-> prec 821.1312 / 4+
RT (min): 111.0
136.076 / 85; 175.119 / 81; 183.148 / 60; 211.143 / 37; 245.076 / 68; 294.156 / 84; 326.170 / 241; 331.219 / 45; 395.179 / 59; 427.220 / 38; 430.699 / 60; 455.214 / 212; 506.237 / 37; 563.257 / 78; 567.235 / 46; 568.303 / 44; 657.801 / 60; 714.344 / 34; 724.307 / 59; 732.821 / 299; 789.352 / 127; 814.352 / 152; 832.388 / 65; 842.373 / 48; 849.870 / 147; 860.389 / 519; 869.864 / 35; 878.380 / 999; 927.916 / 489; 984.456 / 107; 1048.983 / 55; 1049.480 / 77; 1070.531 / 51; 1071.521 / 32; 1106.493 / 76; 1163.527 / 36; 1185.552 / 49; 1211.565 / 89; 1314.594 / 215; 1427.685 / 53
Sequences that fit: {"HGVPDGPEAPLDELVGAYPNYNEEEEERR": "99%"}
Modified residues: none | Calculated mass: 3280.4909 Da | Error: +1.5 ppm | Backbone bonds with an ion: 15 of 28 | Source protein: Protein unc-93 homolog B1 (Unc93b1, Q8VCW4) | Protein positions: 23-51 | Taxon: Mus musculus | Neutral mass: 3280.496 Da | Order not shown by the fragments: H1-V3, P4-D5, P7-E8, P10-L11, P19-E27
Fragment assignments: 175.119 [y1]; 331.219 [y2]; 732.821 [y11^2]; 814.352 [y12^2]; 849.870 [y13^2]; 878.380 [y14^2]; 927.916 [y15^2]; 984.456 [y16^2]; 1048.983 [y17^2]; 1106.493 [y18^2]; 1211.565 [y20^2]; 294.156 [b3]; 506.237 [b5]; 563.257 [b6]; 789.352 [b8]; 395.179 [b8^2]; 860.389 [b9]; 430.699 [b9^2]; 1070.531 [b11]; 1185.552 [b12]; 1314.594 [b13]; 657.801 [b13^2]; 1427.685 [b14]; 714.344 [b14^2]; 724.307 [y11-17^2]; 869.864 [y14-17^2]; 842.373 [b9-18]; 183.148 [internal PL-28]; 211.143 [internal PL]; 245.076 [internal DE]; 326.170 [internal PLD]; 455.214 [internal PLDE]; 136.076 [Y immonium]; 1049.480 [y17^2+i]

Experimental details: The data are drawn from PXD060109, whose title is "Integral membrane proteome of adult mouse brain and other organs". Derived from Mus musculus. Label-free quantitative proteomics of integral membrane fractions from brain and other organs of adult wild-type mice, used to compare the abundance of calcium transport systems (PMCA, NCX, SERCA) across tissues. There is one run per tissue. Recorded for this sample: genotype: wild type; material: spleen; extract: integral membrane fraction (carbonate-extracted); time: adult. Proteins were digested with trypsin.